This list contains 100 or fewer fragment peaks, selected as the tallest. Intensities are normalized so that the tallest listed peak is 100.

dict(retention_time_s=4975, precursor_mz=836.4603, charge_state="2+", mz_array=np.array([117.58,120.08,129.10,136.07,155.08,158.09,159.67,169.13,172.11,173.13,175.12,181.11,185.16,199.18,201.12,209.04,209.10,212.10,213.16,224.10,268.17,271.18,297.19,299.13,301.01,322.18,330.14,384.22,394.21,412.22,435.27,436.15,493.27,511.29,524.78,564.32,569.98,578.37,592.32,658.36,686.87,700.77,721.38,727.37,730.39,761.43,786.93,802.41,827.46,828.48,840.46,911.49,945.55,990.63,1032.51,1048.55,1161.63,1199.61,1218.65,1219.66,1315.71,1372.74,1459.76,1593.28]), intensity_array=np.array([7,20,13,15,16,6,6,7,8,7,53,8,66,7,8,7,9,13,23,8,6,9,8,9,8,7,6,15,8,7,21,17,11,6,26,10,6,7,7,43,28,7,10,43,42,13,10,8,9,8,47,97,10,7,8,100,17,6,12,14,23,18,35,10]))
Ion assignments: [(120.08, "imm. F"), (136.07, "imm. Y"), (155.08, "internal GP"), (158.09, "y1-NH3"), (173.13, "internal LS-CO"), (175.12, "y1"), (181.11, "internal HA-CO"), (185.16, "a2"), (201.12, "internal LS"), (209.10, "internal HA"), (212.10, "internal GPG"), (213.16, "b2"), (268.17, "internal PGL"), (271.18, "y2-NH3"), (322.18, "internal LHA"), (435.27, "y3"), (493.27, "b6-H2O"), (511.29, "b6"), (524.78, "y8 2+"), (564.32, "y4"), (658.36, "y11 2+"), (686.87, "y12 2+"), (721.38, "y13-H2O 2+"), (727.37, "y5"), (730.39, "y13 2+"), (761.43, "b8"), (786.93, "y14 2+"), (827.46, "precursor-H2O 2+"), (840.46, "y6"), (911.49, "y7"), (945.55, "b10"), (1048.55, "y8"), (1161.63, "y9"), (1218.65, "y10"), (1219.66, "b12-H2O"), (1315.71, "y11"), (1372.74, "y12"), (1459.76, "y13")]
Call: VLSGPGLHAIYEFIR (confidence 0.99)
Mods: none; Calculated mass: 1670.9144 Da; Precursor mass error: -5.0 ppm; Explained intensity: 81%; Bond coverage: 13 of 14; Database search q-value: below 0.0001; Protein: Glucokinase (glk, A0A0K2G7X1); Protein positions: 213-227; Organism: Nitrospira moscoviensis; Measured neutral mass: 1670.906 Da; Order not fixed by the main ion series: F13-I14

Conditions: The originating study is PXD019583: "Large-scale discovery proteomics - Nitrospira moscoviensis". The sample was taken from Nitrospira moscoviensis. Conditions of this sample: run type: fraction series; strain: M-1; genome: NZ_CP011801.1; material: cells; medium: NOB mineral salts medium with nitrite; setting: membrane bioreactor, steady state; extract: soluble protein fraction, high pH reversed-phase fractionated; fraction: high pH fraction 8. Protease used: trypsin. Instrument for these spectra: Q Exactive.